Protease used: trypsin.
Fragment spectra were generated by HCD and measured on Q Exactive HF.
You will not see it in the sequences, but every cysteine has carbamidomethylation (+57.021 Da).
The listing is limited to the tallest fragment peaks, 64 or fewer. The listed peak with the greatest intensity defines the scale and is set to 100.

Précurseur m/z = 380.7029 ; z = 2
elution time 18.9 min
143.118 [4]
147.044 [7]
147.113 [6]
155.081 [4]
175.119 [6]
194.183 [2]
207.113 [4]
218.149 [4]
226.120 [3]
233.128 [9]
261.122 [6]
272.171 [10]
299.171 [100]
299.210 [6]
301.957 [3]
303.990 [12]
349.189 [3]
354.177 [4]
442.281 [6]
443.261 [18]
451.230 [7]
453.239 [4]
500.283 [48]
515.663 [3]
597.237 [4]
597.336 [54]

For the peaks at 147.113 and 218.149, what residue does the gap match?
Delta = 71.036; match: alanine (A) (residue mass 71.037).

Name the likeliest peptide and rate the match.
YPGPQAK (0.99)

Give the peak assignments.
y1 = 147.113, y2 = 218.149, y4 = 443.261, y5 = 500.283, y6 = 597.336, y6²⁺ = 299.171, b2 = 261.122, a2 = 233.128, int. PG = 155.081, int. PQ = 226.120, int. GPQA = 354.177, int. PGPQA = 451.230

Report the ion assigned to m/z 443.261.
m/z 443.261 represents y4, namely the last 4 residues (PQAK), charge 1+.

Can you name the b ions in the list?
b2.